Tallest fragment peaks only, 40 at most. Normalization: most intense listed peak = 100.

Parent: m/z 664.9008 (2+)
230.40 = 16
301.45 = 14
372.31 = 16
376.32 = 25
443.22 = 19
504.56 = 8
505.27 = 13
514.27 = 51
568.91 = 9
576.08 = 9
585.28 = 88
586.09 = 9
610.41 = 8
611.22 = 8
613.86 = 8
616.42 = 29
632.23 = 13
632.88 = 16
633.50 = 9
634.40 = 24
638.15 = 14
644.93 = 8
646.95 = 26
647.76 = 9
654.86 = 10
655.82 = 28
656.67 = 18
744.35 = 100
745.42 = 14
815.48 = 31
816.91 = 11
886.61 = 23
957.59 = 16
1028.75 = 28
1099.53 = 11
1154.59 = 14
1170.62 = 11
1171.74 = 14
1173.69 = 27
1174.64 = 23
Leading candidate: [TMT6plex]-AAAAAPAAEK[TMT6plex]
Certainty: confident
Modifications: a TMT 6/10/11-plex tag on the N-terminus and a TMT 6/10/11-plex tag on K10
Formula: C53[13C]8H103N13[15N]2O17
Protein: E3 ubiquitin-protein ligase HERC2 (PAPYR_6903, A0ABQ8UH86)
Termini: one end was not made by the enzyme
Order not shown by the fragments: P6-A8
Peak assignments:
230.40 = 16 "?"
301.45 = 14 "b1"
372.31 = 16 "b2"
376.32 = 25 "y1"
443.22 = 19 "b3"
504.56 = 8 "?"
505.27 = 13 "y2"
514.27 = 51 "b4"
568.91 = 9 "?"
576.08 = 9 "?"
585.28 = 88 "b5"
586.09 = 9 "b5 13C"
610.41 = 8 "?"
611.22 = 8 "?"
613.86 = 8 "?"
616.42 = 29 "?"
632.23 = 13 "?"
632.88 = 16 "?"
633.50 = 9 "?"
634.40 = 24 "?"
638.15 = 14 "?"
644.93 = 8 "?"
646.95 = 26 "?"
647.76 = 9 "?"
654.86 = 10 "?"
655.82 = 28 "precursor-H2O++"
656.67 = 18 "?"
744.35 = 100 "y5"
745.42 = 14 "y5 13C"
815.48 = 31 "y6"
816.91 = 11 "?"
886.61 = 23 "y7"
957.59 = 16 "y8"
1028.75 = 28 "y9"
1099.53 = 11 "?"
1154.59 = 14 "?"
1170.62 = 11 "?"
1171.74 = 14 "?"
1173.69 = 27 "?"
1174.64 = 23 "?"

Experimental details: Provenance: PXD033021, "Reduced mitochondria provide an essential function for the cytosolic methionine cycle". Sample origin: Paratrimastix pyriformis. Recorded for this sample: material: cells; tmt channels: differential centrifugation subcellular fractions (LOPIT). The proteins were cleaved with trypsin. Precursors were fragmented using CID; instrument: Orbitrap Fusion. Fragment masses are of low resolution, good to about 0.5 m/z.